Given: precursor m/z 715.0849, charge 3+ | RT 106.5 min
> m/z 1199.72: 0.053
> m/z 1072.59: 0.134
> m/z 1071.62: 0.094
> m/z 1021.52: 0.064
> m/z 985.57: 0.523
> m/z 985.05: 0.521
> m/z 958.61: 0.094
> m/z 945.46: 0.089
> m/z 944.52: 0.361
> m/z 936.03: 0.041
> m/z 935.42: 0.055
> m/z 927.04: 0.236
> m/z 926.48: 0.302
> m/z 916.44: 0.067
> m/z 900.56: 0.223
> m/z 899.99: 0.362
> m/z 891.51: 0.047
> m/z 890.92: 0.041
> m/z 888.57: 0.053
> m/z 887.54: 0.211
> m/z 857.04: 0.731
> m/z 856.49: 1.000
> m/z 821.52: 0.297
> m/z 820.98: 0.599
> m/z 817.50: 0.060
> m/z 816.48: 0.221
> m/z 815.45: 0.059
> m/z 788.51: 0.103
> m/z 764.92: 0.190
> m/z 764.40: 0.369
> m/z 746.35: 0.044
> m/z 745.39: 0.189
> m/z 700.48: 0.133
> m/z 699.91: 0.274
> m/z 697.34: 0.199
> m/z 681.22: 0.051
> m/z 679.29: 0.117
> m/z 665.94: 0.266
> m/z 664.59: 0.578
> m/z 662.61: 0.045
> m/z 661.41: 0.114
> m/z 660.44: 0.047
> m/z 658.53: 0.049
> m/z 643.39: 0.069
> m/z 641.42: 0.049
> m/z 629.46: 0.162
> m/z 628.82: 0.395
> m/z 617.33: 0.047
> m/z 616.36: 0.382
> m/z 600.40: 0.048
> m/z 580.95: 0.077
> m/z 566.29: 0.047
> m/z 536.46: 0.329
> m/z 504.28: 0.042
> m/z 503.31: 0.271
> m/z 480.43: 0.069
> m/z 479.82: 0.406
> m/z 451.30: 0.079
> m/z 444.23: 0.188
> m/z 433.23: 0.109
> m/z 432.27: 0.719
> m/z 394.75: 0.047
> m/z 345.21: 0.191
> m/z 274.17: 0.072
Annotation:
274.17 → y2
345.21 → y3
432.27 → y4
503.31 → y5
616.36 → y6
745.39 → y7
816.48 → y8
444.23 → y9(2+)
944.52 → y10
1072.59 → y11
660.44 → b3
788.51 → b5
958.61 → b7
479.82 → b7(2+)
1071.62 → b8
1199.72 → b9
600.40 → b9(2+)
664.59 → b11(2+)
699.91 → b12(2+)
764.40 → b13(2+)
820.98 → b14(2+)
856.49 → b15(2+)
899.99 → b16(2+)
985.05 → b18(2+)
536.46 → b8(2+) or y11(2+)
628.82 → y13(2+) or b10(2+)
887.54 → y9 or b6
926.48 → b17-H2O(2+) or y10-H2O
433.23 → y4 13C
504.28 → y5 13C
617.33 → y6 13C
746.35 → y7 13C
817.50 → y8 13C
945.46 → y10 13C
Candidate peptides:
#1 (+304.21)-EIIGAVALQGAAELASAVR [very strong]
Mods: a TMTpro tag on the N-terminus | Formula: C88[13C]7H164N24[15N]2O29 | Cleavages seen: 14 of 18 | Protein: Transcriptional regulator, TetR family (KY5_3436c, A0A291QAH8) | Position in protein: 59-77 | Organism: Streptomyces formicae | Measured neutral mass: 2142.233 Da | Order not fixed by the main ion series: E1-I3, G4-A5, V6-A7

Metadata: Biological source: Streptomyces formicae. Experimental condition: material: whole-cell biomass; medium: SFM agar; time: 5 days growth. Proteins were subjected to digestion with trypsin. Mass spectrometer Orbitrap Eclipse, fragmentation CID. Low-resolution MS/MS; allow 0.5 m/z on fragment masses.